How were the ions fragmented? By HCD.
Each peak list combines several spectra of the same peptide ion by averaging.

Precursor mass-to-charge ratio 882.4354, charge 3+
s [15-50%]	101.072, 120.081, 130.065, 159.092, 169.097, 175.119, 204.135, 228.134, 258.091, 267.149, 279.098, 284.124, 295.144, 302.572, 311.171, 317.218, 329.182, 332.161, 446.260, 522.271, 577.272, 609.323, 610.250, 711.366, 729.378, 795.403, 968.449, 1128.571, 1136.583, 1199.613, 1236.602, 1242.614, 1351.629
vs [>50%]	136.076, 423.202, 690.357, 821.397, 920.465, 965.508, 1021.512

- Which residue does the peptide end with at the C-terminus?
  The residue is lysine (K).

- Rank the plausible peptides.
    INTLESAISNSC[Carbamidomethyl]INYGLWYELGK (confidence 99%)

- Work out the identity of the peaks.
  204.135 [y2], 317.218 [y3], 446.260 [y4], 609.323 [y5], 795.403 [y6], 965.508 [y8], 1128.571 [y9], 1242.614 [y10], 228.134 [b2], 329.182 [b3], 729.378 [b7], 311.171 [b3-18], 711.366 [b7-18], 136.076 [imm(Y)], 159.092 [imm(W)]

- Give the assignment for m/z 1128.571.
  For m/z 1128.571, the assignment is y9: the last 9 residues (YGLWYELGK), charge 1+.

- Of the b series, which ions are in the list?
  b2, b3 and b7.